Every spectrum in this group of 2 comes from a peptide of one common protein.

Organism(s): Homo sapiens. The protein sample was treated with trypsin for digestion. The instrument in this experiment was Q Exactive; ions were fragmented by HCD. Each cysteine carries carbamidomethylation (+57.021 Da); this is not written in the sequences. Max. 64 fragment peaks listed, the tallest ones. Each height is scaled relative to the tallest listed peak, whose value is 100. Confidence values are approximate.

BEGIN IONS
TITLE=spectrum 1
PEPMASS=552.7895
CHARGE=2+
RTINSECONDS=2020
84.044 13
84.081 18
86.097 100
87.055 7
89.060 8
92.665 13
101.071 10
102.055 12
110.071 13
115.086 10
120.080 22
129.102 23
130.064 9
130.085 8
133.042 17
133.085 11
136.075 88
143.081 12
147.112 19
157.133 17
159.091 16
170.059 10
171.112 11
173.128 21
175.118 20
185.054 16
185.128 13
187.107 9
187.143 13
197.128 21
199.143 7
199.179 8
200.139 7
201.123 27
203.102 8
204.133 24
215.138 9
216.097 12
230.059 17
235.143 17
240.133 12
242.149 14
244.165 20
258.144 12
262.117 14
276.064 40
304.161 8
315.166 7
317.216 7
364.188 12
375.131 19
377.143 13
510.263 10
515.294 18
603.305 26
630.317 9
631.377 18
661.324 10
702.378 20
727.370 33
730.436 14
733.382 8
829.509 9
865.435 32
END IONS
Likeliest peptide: CDVVVNTLGK
Match probability: 99%
Peak labels:
- 86.097: immonium L/I
- 276.064: b2
- 204.133: y2
- 129.102: y1-18
- 147.112: y1
- 375.131: b3
- 631.377: y6
- 84.081: immonium K-17
- 133.042: a1
- 730.436: y7
- 258.144: y5-17(2+)
- 829.509: y8
- 187.107: y2-17
- 130.085: y1-17
- 87.055: immonium N
- 317.216: y3
- 315.166: internal VNT

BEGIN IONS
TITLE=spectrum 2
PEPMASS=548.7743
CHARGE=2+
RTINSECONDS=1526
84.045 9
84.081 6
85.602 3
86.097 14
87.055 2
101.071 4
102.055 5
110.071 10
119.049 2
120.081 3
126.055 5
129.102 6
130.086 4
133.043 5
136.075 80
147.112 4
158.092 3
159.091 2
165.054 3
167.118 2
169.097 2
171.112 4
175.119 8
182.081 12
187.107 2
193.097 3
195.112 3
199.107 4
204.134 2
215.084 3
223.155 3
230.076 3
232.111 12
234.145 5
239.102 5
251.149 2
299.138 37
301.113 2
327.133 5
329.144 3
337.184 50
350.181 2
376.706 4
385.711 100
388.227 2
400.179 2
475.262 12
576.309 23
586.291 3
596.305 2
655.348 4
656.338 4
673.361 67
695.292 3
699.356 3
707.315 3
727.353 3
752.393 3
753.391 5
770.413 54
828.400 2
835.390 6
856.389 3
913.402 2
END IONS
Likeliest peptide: YYPPTSVNR
Match probability: 99%
Peak labels:
- 385.711: y7(2+)
- 136.075: immonium Y
- 673.361: y6
- 770.413: y7
- 337.184: y6(2+)
- 299.138: a2
- 576.309: y5
- 475.262: y4
- 175.119: y1
- 753.391: y7-17
- 327.133: b2
- 376.706: y7-18(2+)
- 199.107: internal PT
- 171.112: internal PT-28
- 656.338: y6-17
- 655.348: y6-18
- 158.092: y1-17
- 195.112: internal PP
- 388.227: y3
- 169.097: internal SV-18
- 187.107: internal SV
- 87.055: immonium N
- 167.118: internal PP-28
- 596.305: internal PPTSVN

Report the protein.
Polymeric immunoglobulin receptor (PIGR, P01833).

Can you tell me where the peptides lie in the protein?
YYPPTSVNR (41-49), CDVVVNTLGK (279-288).

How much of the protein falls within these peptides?
Of 764 residues, they cover 19 (2%).